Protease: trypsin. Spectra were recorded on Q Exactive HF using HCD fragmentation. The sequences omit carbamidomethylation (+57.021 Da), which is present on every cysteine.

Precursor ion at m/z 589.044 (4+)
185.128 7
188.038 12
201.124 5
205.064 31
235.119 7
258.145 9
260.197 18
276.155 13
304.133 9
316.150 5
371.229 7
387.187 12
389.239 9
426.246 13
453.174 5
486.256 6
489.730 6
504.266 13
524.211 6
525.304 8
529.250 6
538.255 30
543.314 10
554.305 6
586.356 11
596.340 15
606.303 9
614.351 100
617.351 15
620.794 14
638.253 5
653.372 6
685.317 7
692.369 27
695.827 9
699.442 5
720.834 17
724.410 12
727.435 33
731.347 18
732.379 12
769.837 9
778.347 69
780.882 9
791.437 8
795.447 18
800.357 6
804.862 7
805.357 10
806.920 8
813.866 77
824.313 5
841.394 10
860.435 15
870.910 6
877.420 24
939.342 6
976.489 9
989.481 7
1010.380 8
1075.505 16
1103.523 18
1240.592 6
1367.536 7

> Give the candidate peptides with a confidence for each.
KVVESAIAN[Deamidated]AEHNEGADIDELK (near certain, 99%)

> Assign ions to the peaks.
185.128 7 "int. AI"
188.038 12 "?"
201.124 5 "?"
205.064 31 "?"
235.119 7 "?"
258.145 9 "?"
260.197 18 "y2"
276.155 13 "?"
304.133 9 "?"
316.150 5 "int. VES"
371.229 7 "y3-H2O"
387.187 12 "int. VESA"
389.239 9 "y3"
426.246 13 "?"
453.174 5 "int. N[Deamidated]AEH"
486.256 6 "y4-H2O"
489.730 6 "?"
504.266 13 "y4"
524.211 6 "?"
525.304 8 "b5-H2O"
529.250 6 "?"
538.255 30 "?"
543.314 10 "b5"
554.305 6 "?"
586.356 11 "a6"
596.340 15 "b6-H2O"
606.303 9 "?"
614.351 100 "b6"
617.351 15 "y5"
620.794 14 "y11++"
638.253 5 "?"
653.372 6 "?"
685.317 7 "y12++"
692.369 27 "?"
695.827 9 "?"
699.442 5 "a7"
720.834 17 "y13++"
724.410 12 "?"
727.435 33 "b7"
731.347 18 "?"
732.379 12 "y6"
769.837 9 "y14-NH3++"
778.347 69 "y14++"
780.882 9 "?"
791.437 8 "?"
795.447 18 "?"
800.357 6 "?"
804.862 7 "y15-H2O++"
805.357 10 "y15-NH3++"
806.920 8 "?"
813.866 77 "y15++"
824.313 5 "?"
841.394 10 "?"
860.435 15 "y8"
870.910 6 "?"
877.420 24 "?"
939.342 6 "?"
976.489 9 "?"
989.481 7 "y9"
1010.380 8 "?"
1075.505 16 "?"
1103.523 18 "y10"
1240.592 6 "?"
1367.536 7 "?"

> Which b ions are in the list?
b5, b6 and b7.